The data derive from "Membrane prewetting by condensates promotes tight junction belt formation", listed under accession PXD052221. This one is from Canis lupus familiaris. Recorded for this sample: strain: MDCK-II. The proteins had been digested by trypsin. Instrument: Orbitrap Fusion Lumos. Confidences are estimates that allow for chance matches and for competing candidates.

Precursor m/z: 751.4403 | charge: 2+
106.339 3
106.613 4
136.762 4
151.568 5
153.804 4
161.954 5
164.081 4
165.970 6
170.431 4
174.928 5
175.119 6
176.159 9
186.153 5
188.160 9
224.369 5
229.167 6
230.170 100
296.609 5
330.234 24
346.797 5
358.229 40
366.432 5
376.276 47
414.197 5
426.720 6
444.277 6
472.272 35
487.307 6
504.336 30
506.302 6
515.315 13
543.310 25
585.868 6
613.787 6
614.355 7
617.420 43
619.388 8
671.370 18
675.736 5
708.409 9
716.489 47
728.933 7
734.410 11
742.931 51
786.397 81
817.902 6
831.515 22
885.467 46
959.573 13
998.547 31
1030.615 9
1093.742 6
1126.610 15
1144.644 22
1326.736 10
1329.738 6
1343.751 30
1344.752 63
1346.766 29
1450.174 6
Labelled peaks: 376.276 y1 | 504.336 y2 | 617.420 y3 | 716.489 y4 | 831.515 y5 | 959.573 y6 | 1030.615 y7 | 358.229 b1 | 472.272 b2 | 543.310 b3 | 671.370 b4 | 786.397 b5 | 885.467 b6 | 998.547 b7 | 1126.610 b8 | 487.307 y2-NH3 | 330.234 a1 | 444.277 a2 | 515.315 a3 | 742.931 p-NH3++ | 414.197 int(AQDV) | 230.170 intact tag
Possible peptides:
1. [TMT6plex]-QNAQDVLQK[TMT6plex] (99%)
Modified residues: a TMT 6/10/11-plex tag on the N-terminus and a TMT 6/10/11-plex tag on K9 | Monoisotopic mass: 1500.8666 Da | Precursor error: -0.4 ppm | Matched intensity: 67% | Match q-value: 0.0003 | Residues the ladder does not order: none